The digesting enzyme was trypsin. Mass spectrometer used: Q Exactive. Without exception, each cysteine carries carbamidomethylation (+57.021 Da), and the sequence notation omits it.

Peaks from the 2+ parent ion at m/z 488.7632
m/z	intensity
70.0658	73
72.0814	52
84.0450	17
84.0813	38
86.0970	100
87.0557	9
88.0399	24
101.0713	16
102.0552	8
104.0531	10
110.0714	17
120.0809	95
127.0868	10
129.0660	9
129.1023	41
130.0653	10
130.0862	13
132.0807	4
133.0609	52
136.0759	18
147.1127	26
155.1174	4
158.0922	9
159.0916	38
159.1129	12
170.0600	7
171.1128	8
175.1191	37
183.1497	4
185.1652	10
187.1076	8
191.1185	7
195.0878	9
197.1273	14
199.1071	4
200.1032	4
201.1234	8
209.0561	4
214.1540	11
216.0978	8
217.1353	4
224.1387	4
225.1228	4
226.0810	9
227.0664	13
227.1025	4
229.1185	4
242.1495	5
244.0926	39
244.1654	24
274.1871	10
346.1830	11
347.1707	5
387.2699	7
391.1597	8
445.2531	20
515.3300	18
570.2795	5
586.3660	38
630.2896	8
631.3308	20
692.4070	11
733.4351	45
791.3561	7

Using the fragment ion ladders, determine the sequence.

With m/z 488.7632 and charge 2+, the precursor has a neutral mass of 975.512 Da.

Beginning at water plus a proton (19.018), read the y ions from the C-terminus:
y1 175.1191: +156.1013 = R
y2 274.1871: +99.0680 = V
y3 387.2699: +113.0828 = L/I
y4 515.3300: +128.0601 = Q
y5 586.3660: +71.0360 = A
y6 733.4351: +147.0691 = F
MH+ - last y ion: 243.08 = tentatively D + Q, or E + N, or G + W, order unknown

b ladder as read from the N-terminus, with a proton (1.007) as the base:
b2 244.0926: +243.0853 = tentatively D + Q, or E + N, or G + W, order unknown
b3 391.1597: +147.0671 = F

These steps get as far as [gap 243.0853]FAQLVR, leaving the gaps open. I and L are not distinguished.

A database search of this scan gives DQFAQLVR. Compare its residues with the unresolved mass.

243.0853: DQ, 243.086 by calculation
Calculated mass 975.514 Da; observed 975.512 Da.

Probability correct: 99%
Ions assigned: 72.0814 Imm-V | 84.0450 Imm-Q-NH3 | 86.0970 Imm-L/I | 88.0399 a1+ | 101.0713 Imm-Q | 120.0809 Imm-F | 158.0922 y1-NH3+ | 175.1191 y1+ | 200.1032 int(AQ) | 214.1540 int(QL-CO) | 216.0978 a2+ | 226.0810 b2-H2O+ | 227.0664 b2-NH3+ | 242.1495 int(QL) | 244.0926 b2+ | 274.1871 y2+ | 347.1707 int(QFA) | 387.2699 y3+ | 391.1597 b3+ | 515.3300 y4+ | 586.3660 y5+ | 733.4351 y6+